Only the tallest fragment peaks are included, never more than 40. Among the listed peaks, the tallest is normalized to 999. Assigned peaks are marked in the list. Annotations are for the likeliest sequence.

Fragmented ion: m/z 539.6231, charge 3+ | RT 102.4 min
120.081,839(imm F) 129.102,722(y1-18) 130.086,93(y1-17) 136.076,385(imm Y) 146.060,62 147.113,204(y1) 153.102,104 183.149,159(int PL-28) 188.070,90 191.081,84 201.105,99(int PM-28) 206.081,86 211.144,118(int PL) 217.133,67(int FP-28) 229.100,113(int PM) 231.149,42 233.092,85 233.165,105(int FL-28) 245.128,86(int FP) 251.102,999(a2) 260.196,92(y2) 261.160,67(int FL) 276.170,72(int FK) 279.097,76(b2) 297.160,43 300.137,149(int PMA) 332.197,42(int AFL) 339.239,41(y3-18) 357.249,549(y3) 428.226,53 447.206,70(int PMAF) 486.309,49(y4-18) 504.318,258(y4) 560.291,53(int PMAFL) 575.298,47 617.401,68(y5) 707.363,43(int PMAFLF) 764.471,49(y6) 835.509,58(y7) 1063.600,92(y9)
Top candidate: DYFKPMAFLFPLK 99%
PTMs: none | Formula: C82H117N15O17S | Calculated mass: 1615.8473 Da | Mass error: +0.1 ppm | Protein: ATP synthase subunit a (atpB, A0A0B6AMU9) | Location: 143-155 | Species: Priestia megaterium | Observed mass: 1615.847 Da | Order not shown by the fragments: D1-Y2, F3-K4, P5-M6

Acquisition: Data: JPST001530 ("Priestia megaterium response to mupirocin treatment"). Sample source (organism): Priestia megaterium NBRC 15308 = ATCC 14581. Sample details: strain: NBRC 15308 (ATCC 14581). Digestion protease: trypsin. Data were collected on Q Exactive.